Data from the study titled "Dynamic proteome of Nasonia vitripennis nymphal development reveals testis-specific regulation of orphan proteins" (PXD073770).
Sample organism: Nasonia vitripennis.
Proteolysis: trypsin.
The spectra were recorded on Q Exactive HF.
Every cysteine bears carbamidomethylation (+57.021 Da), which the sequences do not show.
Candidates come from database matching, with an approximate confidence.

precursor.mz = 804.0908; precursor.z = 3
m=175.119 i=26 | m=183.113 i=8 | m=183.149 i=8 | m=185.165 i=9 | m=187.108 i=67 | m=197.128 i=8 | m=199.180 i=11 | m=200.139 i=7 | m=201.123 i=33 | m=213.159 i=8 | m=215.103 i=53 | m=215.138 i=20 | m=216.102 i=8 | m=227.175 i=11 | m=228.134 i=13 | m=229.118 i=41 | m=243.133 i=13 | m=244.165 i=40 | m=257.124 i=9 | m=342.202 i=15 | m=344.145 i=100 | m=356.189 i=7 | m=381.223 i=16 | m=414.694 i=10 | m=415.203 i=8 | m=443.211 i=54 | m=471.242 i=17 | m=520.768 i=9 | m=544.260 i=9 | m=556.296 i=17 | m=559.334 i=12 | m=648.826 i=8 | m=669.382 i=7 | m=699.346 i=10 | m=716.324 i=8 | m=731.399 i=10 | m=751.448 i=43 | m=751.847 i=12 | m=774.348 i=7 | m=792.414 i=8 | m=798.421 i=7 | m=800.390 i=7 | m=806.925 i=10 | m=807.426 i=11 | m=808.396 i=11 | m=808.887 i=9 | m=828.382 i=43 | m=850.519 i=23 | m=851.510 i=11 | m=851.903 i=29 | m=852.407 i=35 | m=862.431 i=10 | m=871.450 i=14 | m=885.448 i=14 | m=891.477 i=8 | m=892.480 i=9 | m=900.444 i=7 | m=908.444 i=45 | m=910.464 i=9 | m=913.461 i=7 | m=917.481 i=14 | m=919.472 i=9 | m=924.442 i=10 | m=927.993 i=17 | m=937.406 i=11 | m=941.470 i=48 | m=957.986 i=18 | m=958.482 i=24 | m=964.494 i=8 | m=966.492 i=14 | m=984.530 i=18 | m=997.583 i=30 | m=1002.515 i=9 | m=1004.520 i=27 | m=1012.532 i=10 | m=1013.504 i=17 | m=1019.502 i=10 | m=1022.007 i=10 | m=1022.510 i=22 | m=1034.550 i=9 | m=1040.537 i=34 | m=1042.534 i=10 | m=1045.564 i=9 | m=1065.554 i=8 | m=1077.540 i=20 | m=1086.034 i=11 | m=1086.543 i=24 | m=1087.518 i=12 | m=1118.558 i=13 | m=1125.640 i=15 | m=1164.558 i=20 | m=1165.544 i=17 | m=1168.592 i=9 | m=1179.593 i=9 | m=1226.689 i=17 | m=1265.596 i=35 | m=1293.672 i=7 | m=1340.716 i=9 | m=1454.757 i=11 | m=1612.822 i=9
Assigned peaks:
ion	m/z
a2	187.108
b2	215.103
y2	244.165
internal EVI	342.202
b3	344.145
y3	381.223
b4	443.211
b5	556.296
b6	669.382
y7	751.448
b7	798.421
y15^2	806.925
y15^2 M+1	807.426
y8	850.519
y16-H2O^2	862.431
y16^2	871.450
b8	885.448
y17-NH3^2	919.472
y17^2	927.993
y18^2	984.530
y9	997.583
y10	1125.640
y11	1226.689
y12	1340.716
y13	1454.757
y15	1612.822
Sequence: DVEVILESANNTQFVGSILHPK
Est. probability: 0.99
Modifications: none; Calculated monoisotopic mass: 2409.2540 Da; Precursor error: -1.4 ppm; Intensity explained: 37%; Bond coverage: 16 of 21; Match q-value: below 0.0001; Observed mass: 2409.251 Da